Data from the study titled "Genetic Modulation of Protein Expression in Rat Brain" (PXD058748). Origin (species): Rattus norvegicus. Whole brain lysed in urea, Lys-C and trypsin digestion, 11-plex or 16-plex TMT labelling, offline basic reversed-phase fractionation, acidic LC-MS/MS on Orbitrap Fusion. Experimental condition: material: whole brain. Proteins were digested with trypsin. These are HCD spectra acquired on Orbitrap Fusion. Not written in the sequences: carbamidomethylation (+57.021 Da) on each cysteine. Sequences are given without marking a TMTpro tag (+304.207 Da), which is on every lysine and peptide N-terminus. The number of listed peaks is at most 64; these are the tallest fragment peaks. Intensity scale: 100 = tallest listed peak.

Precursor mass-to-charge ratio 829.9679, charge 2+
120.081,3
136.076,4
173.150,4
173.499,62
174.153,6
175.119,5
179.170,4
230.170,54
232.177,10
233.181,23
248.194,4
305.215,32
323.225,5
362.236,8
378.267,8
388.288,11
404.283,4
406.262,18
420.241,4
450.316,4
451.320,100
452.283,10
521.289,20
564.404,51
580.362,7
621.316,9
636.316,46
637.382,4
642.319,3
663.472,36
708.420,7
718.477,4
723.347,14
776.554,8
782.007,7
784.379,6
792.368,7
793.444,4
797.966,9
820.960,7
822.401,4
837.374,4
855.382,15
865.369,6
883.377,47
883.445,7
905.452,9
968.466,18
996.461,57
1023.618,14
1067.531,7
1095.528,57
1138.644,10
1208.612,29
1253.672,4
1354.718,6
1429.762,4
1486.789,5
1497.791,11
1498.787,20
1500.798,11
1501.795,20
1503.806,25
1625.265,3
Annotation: 305.22: cleaved tag, 378.27: a1, 406.26: b1, 451.32: y1, 521.29: b2, 564.40: y2, 636.32: b3, 663.47: y3, 723.35: b4, 776.55: y4, 820.96: precursor-H2O++, 855.38: a5, 865.37: b5-H2O, 883.38: b5, 968.47: a6, 996.46: b6, 1023.62: y6, 1067.53: a7, 1095.53: b7, 1138.64: y7, 1208.61: b8, 1253.67: y8
Peptide candidates: {"TDDSCIVLK": "99%"}
Calculated mass: 1657.9206 Da | Explained intensity: 59% | Observed mass: 1657.921 Da | Stretches of unproven order: none